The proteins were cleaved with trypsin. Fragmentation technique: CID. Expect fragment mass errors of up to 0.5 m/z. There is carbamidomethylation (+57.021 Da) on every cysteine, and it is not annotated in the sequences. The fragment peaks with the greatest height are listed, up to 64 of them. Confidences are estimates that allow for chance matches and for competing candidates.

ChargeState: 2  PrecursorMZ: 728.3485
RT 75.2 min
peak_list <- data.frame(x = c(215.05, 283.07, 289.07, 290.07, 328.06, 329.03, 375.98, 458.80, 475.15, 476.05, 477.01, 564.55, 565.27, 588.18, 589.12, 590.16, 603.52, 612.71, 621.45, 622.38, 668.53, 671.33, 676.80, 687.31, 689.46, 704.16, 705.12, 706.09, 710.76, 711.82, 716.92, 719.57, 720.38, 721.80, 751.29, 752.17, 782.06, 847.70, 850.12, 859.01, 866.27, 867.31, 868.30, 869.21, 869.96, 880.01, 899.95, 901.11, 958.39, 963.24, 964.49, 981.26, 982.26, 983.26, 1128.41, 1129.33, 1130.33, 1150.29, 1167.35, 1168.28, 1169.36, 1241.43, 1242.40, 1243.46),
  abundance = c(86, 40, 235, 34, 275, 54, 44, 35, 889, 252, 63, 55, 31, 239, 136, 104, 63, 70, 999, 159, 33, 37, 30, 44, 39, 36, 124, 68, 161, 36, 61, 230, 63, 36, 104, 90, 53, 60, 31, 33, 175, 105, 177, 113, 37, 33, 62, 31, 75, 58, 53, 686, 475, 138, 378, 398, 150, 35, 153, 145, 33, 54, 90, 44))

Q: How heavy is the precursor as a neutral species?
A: 1454.682 Da, i.e. (m/z − 1.00728) × 2.

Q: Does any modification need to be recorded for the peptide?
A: No reportable modification.

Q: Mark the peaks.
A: y9++ 621.45; y3 or b4 475.15; y7 981.26; y7 isotope 982.26; y8 1128.41; b3 328.06; y4 588.18; y2 289.07; parent-H2O++ 719.57; b7 868.30; y6 866.27; b9 1167.35; b6 705.12; b7 isotope 869.21; y6 isotope 867.31; y5 751.29; b2 215.05; b6 isotope 706.09; y8++ 564.55; y9 1241.43; y5++ 375.98; b6-H2O 687.31

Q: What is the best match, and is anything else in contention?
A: DVIFDDYLWNR - 0.99

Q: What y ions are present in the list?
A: y2, y4, y5, y6, y7, y8 and y9.

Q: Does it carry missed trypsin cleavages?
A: Missed cleavages: none.

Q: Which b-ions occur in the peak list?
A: b2, b3, b6, b7 and b9.

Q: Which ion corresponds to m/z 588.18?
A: Peak at m/z 588.18, assigned y4: the last 4 residues (LWNR), charge 1+.